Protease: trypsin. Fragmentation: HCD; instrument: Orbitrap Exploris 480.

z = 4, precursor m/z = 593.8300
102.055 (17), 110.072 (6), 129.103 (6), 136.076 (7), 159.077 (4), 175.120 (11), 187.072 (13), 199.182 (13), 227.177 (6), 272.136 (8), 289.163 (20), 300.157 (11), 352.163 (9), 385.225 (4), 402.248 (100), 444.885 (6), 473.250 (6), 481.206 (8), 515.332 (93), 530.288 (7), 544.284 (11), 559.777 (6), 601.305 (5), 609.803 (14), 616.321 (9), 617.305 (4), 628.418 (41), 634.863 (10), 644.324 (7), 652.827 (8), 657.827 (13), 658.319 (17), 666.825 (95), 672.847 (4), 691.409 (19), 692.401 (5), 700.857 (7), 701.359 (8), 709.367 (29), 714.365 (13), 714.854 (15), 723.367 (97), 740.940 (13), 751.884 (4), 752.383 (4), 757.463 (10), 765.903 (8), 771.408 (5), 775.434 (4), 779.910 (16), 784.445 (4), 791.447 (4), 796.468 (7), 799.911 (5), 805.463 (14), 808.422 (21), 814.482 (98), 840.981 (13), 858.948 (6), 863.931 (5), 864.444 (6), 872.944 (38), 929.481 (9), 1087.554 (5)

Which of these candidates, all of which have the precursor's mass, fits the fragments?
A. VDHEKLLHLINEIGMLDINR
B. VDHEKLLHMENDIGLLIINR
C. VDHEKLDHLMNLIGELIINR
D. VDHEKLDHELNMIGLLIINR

The answer is C.

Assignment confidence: 99%
Fragment annotation:
402.248  y_3
814.482  y_7
723.367  b_12²⁺
666.825  b_11²⁺
515.332  y_4
628.418  y_5
872.944  b_15²⁺
808.422  b_14²⁺
289.163  y_2
102.055  immonium E
779.910  b_13²⁺
714.854  b_12-NH3²⁺
609.803  b_10²⁺
714.365  b_12-H2O²⁺
187.072  internal GE
199.182  internal LI-CO
544.284  b_9²⁺
175.120  y_1
300.157  internal IGE
757.463  y_6
634.863  y_11-NH3²⁺
352.163  b_3
929.481  b_16²⁺
481.206  b_4
272.136  y_2-NH3
796.468  y_7-H2O
227.177  internal LI
110.072  immonium H
444.885  b_11³⁺
863.931  b_15-H2O²⁺
1087.554  b_9
799.911  b_14-NH3²⁺
385.225  y_3-NH3
159.077  internal GE-CO